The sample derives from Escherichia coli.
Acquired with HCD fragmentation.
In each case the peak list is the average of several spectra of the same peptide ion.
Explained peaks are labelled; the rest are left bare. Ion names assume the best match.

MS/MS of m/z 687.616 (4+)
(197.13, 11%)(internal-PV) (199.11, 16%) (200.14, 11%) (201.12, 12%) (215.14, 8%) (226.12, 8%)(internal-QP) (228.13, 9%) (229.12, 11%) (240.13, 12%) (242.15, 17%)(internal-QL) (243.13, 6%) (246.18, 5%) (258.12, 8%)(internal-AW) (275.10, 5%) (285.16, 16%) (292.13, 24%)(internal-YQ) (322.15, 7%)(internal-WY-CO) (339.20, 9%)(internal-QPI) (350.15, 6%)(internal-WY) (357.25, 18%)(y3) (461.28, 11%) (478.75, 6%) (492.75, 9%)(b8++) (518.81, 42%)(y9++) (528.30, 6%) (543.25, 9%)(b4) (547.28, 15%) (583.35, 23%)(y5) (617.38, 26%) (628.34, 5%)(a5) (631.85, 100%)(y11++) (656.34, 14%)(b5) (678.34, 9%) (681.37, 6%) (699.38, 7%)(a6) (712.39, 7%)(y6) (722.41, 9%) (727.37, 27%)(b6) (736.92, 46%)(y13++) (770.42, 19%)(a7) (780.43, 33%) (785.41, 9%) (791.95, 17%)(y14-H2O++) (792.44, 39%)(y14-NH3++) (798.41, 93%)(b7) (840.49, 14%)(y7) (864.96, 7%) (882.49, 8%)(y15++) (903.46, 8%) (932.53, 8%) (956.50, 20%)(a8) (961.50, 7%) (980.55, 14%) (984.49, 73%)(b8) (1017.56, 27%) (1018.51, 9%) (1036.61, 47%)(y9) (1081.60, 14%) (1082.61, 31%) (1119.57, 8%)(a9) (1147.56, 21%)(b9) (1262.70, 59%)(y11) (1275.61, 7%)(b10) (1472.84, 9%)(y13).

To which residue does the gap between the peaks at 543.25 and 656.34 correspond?
The spacing comes out at 113.09. That corresponds to leucine or isoleucine (L/I), residue mass 113.08.

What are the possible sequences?
EREQLAAWYQPIPEPVKEPEPIK (0.99)

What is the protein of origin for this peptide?
DNA translocase FtsK (ftsK, P46889), residues 506 to 528.